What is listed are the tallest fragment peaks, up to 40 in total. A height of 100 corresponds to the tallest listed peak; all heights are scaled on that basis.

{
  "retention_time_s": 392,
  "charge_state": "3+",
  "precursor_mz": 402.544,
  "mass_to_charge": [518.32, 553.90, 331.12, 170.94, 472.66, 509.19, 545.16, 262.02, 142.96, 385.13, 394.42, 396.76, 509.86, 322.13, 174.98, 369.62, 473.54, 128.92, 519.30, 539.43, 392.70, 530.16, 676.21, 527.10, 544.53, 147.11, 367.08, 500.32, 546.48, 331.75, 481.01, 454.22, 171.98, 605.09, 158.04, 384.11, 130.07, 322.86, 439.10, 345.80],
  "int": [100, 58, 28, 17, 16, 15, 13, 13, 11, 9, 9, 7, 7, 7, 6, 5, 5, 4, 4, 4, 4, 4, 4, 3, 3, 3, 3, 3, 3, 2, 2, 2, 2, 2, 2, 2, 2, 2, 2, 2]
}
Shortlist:
#1 VAGTTDKRDDK	near certain, 99%
Mods: none; Matched intensity: 73%; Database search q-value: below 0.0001; From protein: Ferrichrome outer membrane transporter/phage receptor (fhuA, P06971); Protein positions: 497-507; Observed mass: 1204.610 Da; Order not shown by the fragments: G3-D6, K7-D9
Identified fragments: 518.32 (y(9)++), 553.90 (y(10)++), 331.12 (y(5)++), 170.94 (b(2)), 472.66 (b(9)++), 509.19 (y(9)-H2O++), 545.16 (b(6)), 262.02 (y(2)), 142.96 (a(2)), 128.92 (y(1)-H2O), 530.16 (b(10)++), 147.11 (y(1))

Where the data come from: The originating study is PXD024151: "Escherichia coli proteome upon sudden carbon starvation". Sample from Escherichia coli. Cells lysed in urea/SDS with bead beating, reduced, alkylated, S-trap trypsin digestion, C18 desalting; nano reversed-phase C18 LC, 150 min gradient, LTQ Orbitrap Elite data-dependent top-20 CID. Experimental condition: material: cells. Enzymatic digestion was performed using trypsin. Peptides were fragmented with CID and the spectra were recorded on LTQ Orbitrap Elite. Fragment masses are of low resolution, good to about 0.5 m/z.